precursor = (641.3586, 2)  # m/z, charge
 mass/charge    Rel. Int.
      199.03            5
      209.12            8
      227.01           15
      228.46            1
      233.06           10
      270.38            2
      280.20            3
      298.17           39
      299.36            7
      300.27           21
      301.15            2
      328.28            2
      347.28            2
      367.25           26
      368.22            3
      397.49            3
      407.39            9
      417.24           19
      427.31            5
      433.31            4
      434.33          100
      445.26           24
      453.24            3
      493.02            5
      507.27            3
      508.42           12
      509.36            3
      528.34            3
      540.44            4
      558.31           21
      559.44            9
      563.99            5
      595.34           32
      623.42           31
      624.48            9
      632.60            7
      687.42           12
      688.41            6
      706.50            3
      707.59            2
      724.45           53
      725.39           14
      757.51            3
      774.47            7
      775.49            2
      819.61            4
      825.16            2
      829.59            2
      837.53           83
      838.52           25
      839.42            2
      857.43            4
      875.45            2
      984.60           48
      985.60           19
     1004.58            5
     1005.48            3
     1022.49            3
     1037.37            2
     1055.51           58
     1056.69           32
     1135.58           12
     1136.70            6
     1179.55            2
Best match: (ac)-LAAFLESTFLK
Probability correct: 0.80
Interpreted peaks: y7+ 837.53, y9+ 1055.51, y6+ 724.45, y8+ 984.60, b3+ 298.17, y9+ isotope 1056.69, y5+ 595.34, y7+ isotope 838.52, b4+ 445.26, b5+ 558.31, y8+ isotope 985.60, a4+ 417.24, b2+ 227.01, y6+ isotope 725.39, b6+ 687.42, y4+ 508.42, b10+ 1135.58, y3+ 407.39, b5+ isotope 559.44, b2-H2O+ 209.12, b7+ 774.47, b6+ isotope 688.41, b10+ isotope 1136.70, b9-H2O+ 1004.58, y10++ 563.99, b4-H2O+ 427.31, y8++ 493.02, y7-H2O+ 819.61, b8-H2O+ 857.43, b5-H2O+ 540.44, b3-H2O+ 280.20, b9+ 1022.49, y9++ 528.34, y6-H2O+ 706.50, y4+ isotope 509.36, b9-H2O+ isotope 1005.48, b7+ isotope 775.49, b8+ 875.45

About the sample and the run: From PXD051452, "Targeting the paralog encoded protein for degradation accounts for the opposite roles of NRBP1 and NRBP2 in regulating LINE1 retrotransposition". Sample organism: Homo sapiens. Recorded for this sample: strain: MCF-7; material: cells; extract: immunoprecipitate, in-gel trypsin digest. Digested with trypsin. MS2 resolution: low (0.5 m/z tolerance).